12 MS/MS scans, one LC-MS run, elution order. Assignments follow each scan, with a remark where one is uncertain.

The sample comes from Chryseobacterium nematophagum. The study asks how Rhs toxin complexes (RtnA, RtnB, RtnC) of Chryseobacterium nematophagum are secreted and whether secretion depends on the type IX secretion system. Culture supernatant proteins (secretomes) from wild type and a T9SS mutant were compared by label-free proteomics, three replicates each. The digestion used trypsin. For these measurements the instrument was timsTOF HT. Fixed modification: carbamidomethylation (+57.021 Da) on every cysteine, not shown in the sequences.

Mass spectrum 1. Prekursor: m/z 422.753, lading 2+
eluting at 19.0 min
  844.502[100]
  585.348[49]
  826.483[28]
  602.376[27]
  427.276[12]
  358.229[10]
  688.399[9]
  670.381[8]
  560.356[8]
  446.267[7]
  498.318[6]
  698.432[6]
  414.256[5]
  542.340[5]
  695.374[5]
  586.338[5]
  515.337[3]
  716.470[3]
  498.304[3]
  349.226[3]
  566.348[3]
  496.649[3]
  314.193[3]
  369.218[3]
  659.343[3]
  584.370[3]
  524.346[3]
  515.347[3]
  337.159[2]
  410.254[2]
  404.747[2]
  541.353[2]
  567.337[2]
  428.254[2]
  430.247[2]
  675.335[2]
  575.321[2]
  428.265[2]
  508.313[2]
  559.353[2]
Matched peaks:
y4 515.337
y5 602.376
y6^2 358.229
b6 670.381
y2-NH3 314.193
y3-NH3 427.276
y4-NH3 498.318
y5-H2O 584.370
y5-NH3 585.348
y6-NH3 698.432
y6-H2O^2 349.226
prec 844.502
int(SAIR) 428.265
Ranked matches:
1. ELSAIRR, fairly confident
Modifications: none | Species: Chryseobacterium nematophagum | Order taken from the database: A4-R6

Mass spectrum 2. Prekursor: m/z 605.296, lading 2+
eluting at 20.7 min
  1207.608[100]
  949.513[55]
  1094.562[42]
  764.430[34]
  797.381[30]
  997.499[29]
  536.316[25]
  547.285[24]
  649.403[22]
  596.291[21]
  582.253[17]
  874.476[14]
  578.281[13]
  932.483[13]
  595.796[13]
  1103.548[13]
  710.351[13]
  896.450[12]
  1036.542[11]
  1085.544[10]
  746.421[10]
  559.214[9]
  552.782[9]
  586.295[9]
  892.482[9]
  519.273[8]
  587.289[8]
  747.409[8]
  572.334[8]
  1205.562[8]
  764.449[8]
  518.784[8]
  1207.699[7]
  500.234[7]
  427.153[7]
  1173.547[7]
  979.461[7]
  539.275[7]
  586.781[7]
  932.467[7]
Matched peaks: no ion series assigned
Ranked matches: unknown
Several fragments fit a peptide of similar m/z: NGSGQDLFNKK (2+, m/z 604.31): y4 536.316, b6 559.214, y5 649.403, y6 764.430, y8 949.513, y9 1036.542

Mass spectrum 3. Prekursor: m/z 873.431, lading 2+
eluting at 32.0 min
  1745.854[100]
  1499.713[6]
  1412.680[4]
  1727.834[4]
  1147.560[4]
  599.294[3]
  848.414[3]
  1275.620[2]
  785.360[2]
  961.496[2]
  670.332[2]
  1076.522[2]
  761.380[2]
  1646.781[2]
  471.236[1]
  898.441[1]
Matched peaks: no ion series assigned
Ranked matches: no confident match

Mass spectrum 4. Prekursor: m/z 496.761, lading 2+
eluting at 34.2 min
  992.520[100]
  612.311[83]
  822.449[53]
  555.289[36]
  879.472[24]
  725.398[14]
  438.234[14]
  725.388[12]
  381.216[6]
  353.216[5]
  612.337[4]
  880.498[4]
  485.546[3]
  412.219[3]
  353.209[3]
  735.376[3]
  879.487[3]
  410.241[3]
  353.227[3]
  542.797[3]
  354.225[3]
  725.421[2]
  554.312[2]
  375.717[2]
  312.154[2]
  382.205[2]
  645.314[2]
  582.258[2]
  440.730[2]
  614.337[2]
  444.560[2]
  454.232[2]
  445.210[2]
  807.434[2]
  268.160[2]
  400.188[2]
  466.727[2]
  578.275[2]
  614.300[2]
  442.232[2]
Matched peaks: no ion series assigned
Ranked matches: no peptide assigned

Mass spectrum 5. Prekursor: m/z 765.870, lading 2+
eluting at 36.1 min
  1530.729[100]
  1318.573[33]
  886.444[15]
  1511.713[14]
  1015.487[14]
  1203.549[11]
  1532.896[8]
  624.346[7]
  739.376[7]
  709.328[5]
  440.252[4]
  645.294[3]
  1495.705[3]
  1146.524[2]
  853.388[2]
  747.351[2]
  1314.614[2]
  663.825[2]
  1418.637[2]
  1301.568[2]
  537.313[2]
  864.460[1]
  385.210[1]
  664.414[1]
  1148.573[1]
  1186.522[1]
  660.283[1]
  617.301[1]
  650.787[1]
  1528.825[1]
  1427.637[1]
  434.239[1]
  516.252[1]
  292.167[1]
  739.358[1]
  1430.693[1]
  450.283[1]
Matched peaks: no ion series assigned
Ranked matches: no peptide assigned

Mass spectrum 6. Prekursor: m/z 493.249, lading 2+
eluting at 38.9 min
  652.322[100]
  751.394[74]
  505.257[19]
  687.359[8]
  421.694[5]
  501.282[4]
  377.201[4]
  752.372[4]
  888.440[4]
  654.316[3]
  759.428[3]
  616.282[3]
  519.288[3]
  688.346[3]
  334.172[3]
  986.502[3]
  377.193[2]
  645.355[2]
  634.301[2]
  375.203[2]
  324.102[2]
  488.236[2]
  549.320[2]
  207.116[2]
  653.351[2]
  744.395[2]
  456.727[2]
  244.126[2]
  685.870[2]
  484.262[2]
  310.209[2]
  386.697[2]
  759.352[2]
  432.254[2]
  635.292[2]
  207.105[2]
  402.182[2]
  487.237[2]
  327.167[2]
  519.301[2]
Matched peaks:
y3 377.193
y4 505.257
y5 652.322
y6 751.394
b3 334.172
y4-NH3 488.236
y5-NH3 635.292
a2 207.116
int(VFQ) 375.203
Ranked matches:
1. SFVFQAMR, fairly confident
Modifications: none | Order taken from the database: S1-F2, A6-R8

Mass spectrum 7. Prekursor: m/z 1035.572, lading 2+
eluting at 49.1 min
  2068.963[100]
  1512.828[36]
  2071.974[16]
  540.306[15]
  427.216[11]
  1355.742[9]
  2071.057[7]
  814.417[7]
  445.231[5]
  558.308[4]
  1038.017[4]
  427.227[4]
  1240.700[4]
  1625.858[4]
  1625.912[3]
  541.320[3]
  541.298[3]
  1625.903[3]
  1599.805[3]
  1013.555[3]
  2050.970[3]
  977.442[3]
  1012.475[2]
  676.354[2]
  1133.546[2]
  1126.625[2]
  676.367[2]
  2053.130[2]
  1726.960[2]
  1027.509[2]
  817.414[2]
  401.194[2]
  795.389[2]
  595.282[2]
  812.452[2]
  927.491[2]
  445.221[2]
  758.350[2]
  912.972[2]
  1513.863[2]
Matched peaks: no ion series assigned
Ranked matches: no confident match

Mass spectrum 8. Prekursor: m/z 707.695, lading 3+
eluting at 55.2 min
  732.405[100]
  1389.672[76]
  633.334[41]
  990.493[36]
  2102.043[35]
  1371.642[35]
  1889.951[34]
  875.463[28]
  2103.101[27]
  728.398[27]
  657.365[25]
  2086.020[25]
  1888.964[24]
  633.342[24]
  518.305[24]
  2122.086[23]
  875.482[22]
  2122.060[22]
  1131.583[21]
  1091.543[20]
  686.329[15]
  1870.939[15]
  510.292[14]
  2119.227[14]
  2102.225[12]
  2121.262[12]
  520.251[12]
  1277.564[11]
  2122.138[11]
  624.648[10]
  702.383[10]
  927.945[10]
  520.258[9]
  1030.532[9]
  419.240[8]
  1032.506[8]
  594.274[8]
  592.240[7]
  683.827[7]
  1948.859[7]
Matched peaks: no ion series assigned
Ranked matches: no confident match

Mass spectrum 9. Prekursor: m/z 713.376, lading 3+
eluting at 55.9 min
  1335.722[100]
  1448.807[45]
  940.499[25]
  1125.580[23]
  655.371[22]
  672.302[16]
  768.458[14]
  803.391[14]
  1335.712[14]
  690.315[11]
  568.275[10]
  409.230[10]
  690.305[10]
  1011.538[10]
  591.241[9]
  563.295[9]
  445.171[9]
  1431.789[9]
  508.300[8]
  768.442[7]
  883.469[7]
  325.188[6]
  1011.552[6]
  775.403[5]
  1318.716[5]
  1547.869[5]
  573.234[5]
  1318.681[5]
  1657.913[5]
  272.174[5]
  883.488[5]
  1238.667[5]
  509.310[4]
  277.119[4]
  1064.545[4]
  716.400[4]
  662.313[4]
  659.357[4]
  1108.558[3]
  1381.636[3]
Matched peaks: no ion series assigned
Ranked matches: not identified

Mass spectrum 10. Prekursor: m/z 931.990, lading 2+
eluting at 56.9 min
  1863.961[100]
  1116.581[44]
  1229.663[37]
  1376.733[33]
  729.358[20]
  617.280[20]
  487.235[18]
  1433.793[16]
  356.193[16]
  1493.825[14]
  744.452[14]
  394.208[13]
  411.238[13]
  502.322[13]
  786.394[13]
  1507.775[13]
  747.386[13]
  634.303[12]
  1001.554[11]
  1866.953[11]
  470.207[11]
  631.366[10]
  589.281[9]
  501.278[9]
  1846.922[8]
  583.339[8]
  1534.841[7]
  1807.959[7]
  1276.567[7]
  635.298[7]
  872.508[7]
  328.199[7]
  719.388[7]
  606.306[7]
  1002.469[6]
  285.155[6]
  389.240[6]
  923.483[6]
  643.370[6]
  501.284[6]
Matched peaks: no ion series assigned
Ranked matches: unknown

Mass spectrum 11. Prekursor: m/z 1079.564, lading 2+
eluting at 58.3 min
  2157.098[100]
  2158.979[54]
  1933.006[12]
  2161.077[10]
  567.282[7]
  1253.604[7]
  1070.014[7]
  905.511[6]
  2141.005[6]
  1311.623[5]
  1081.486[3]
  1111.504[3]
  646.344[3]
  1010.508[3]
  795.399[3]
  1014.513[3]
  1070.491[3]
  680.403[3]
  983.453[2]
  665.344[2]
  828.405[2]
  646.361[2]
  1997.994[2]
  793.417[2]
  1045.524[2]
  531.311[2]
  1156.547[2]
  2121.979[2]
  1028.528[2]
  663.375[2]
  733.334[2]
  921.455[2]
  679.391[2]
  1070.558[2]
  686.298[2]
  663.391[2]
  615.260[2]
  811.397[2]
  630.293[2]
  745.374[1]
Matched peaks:
y8 905.511
b8 1010.508
b10 1253.604
y14-NH3^2 828.405
prec-H2O^2 1070.558
Ranked matches:
1. DLEKTFYLQDISKADLMK, tentative
Looks chimeric with: TTVTDNTLSLQGMEVSMTTK (2+, m/z 1079.03): y5 567.282, b7 733.334, y9 983.453, y12 1311.623

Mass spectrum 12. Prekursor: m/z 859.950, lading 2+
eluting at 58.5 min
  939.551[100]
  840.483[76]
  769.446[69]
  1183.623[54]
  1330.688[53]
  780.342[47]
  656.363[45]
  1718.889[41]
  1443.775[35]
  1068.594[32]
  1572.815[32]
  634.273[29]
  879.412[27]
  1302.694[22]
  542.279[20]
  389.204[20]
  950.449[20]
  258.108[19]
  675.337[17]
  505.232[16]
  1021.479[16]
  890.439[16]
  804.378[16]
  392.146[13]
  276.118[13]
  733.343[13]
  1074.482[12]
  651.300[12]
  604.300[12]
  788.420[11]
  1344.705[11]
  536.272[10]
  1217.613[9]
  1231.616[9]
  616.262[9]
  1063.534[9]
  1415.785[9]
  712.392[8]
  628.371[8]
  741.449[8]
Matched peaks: no ion series assigned
Ranked matches: no peptide assigned